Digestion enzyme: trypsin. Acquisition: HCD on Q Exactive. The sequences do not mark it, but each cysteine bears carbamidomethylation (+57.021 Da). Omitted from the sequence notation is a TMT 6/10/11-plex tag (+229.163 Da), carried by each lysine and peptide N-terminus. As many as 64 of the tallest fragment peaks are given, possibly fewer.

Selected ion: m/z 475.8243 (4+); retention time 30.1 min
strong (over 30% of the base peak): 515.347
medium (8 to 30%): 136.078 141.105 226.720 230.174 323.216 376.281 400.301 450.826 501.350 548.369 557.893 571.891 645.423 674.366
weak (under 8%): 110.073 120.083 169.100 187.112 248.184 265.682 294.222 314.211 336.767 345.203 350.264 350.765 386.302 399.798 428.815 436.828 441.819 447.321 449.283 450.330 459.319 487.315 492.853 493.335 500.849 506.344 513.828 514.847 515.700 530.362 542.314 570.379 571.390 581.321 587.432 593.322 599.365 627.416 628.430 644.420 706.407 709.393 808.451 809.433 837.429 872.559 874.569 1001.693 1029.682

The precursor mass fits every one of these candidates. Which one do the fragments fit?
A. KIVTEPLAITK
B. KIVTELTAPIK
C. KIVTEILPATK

C, that is, KIVTEILPATK. The counts of b and y ions that match are 8 for A, 9 for B and 13 for C.

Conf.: near certain
Assigned peaks: [(376.28, "y(1)"), (548.37, "y(3)"), (645.42, "y(4)"), (323.22, "y(4)^2"), (587.43, "b(1)"), (294.22, "b(1)^2"), (350.77, "b(2)^2"), (400.30, "b(3)^2"), (450.83, "b(4)^2"), (1029.68, "b(5)"), (515.35, "b(5)^2"), (571.89, "b(6)^2"), (628.43, "b(7)^2"), (459.32, "y(2)-H2O"), (530.36, "y(3)-H2O"), (265.68, "y(3)-H2O^2"), (627.42, "y(4)-H2O"), (314.21, "y(4)-H2O^2"), (441.82, "b(4)-H2O^2"), (506.34, "b(5)-H2O^2"), (1001.69, "a(5)"), (141.11, "int(PA-CO)"), (169.10, "int(PA)"), (230.17, "tag ion")]